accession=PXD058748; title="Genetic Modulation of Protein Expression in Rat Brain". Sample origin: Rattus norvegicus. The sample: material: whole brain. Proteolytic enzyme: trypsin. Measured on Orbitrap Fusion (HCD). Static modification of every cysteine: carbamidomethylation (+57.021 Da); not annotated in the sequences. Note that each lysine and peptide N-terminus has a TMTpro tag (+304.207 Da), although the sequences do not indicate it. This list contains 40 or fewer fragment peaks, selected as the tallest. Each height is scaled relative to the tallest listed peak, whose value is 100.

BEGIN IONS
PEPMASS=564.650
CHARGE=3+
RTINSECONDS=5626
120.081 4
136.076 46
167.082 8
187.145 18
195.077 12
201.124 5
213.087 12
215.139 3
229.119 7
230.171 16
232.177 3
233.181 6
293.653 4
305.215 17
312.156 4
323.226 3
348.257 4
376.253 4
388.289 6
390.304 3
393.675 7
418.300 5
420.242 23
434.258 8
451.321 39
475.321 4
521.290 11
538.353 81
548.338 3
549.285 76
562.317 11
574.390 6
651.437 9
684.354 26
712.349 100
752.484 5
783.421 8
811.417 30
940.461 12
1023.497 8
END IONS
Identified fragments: 712.349 -> b3; 538.353 -> y2; 549.285 -> b2; 136.076 -> imm. Y; 451.321 -> y1; 811.417 -> b4; 684.354 -> a3; 420.242 -> b1; 187.145 -> int(TL-CO); 305.215 -> cleaved tag; 940.461 -> b5; 521.290 -> a2; 651.437 -> y3; 1023.497 -> b6-H2O; 783.421 -> a4; 229.119 -> int(VE); 201.124 -> int(LS); 752.484 -> y4; 215.139 -> int(TL)
Top candidate: DEYVETLSK
Est. probability: 0.99
Competing matches: nothing close
PTMs: only the fixed ones
Elemental formula: C63[13C]14H124N12[15N]4O25
Bond coverage: 8 of 8
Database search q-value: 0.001
From protein: Vacuolar protein sorting-associated protein 52 homolog (Vps52, O55166)
Protein positions: 286-294